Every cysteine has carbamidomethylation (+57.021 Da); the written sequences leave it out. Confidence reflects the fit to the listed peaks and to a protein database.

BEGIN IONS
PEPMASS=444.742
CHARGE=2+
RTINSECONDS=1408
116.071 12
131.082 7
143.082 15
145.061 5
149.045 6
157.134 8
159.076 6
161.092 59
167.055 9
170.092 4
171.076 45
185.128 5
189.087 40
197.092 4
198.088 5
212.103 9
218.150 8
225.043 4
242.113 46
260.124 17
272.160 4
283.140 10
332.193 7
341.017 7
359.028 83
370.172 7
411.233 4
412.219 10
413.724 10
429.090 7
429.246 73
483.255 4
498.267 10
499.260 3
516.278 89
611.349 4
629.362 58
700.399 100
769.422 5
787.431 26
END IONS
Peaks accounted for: y2 218.15, y3 332.19, y4 429.25, y5 516.28, y6 629.36, y7 700.40, y8 787.43, b2 189.09, b3 260.12, y4-18 411.23, y4-17 412.22, y5-18 498.27, y6-18 611.35, y8-18 769.42, b2-18 171.08, b3-18 242.11, a2 161.09, internal SA-28 131.08, internal AL-28 157.13, internal SA 159.08, internal AL 185.13, internal PN 212.10, internal SAL 272.16, internal PNA 283.14, internal SPNA 370.17
Peptide matches: {"TSALSPNAK": "almost certain, 99%"}
Chemical formula: C37H65N11O14
Protein match: Protein Tob1 (TOB1, P50616)
Protein positions: 264-272
Taxon: Homo sapiens

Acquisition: The sample material stems from Homo sapiens. Proteins were proteolysed with trypsin. Which fragmentation method? HCD.